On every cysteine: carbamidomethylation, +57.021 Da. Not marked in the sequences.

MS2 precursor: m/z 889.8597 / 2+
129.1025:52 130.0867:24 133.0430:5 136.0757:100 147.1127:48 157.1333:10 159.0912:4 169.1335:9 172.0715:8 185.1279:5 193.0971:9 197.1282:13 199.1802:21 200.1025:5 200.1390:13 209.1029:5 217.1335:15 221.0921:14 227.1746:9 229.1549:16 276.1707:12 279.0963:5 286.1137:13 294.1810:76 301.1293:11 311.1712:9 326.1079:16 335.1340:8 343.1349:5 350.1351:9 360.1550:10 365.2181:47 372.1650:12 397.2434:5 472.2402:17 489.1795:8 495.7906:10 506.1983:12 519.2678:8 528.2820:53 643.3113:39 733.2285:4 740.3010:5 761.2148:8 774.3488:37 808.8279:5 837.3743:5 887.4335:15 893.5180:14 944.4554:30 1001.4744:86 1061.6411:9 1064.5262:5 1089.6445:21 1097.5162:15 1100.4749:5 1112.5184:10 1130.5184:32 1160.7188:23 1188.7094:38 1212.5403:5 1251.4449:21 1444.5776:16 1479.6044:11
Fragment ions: 136.0757 imm(Y) | 1001.4744 y(9) | 294.1810 y(2) | 528.2820 y(4) | 129.1025 y(1)-H2O | 147.1127 y(1) | 365.2181 y(3) | 643.3113 y(5) | 774.3488 y(6) | 1130.5184 y(10) | 944.4554 y(8) | 130.0867 y(1)-NH3 | 1251.4449 b(12) | 1444.5776 y(13) | 326.1079 GNN[Ammonia-loss]G internal | 887.4335 y(7) | 221.0921 b(2) | 276.1707 y(2)-H2O | 350.1351 DYA internal | 193.0971 a(2) | 172.0715 GN internal | 761.2148 b(7)-NH3 | 335.1340 b(3) | 133.0430 imm(C(cam)) | 279.0963 DY internal
Proposed peptide: YGNN[Ammonia-loss]GCEGGLMDYAFK
Assignment confidence: 70%
Alternative assignments: other (confidence 30%)
Neutral mass: 1777.705 Da

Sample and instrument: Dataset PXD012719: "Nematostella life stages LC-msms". Taxonomy: Nematostella vectensis. Cleaved with trypsin. The instrument in this experiment was Q Exactive; ions were fragmented by HCD.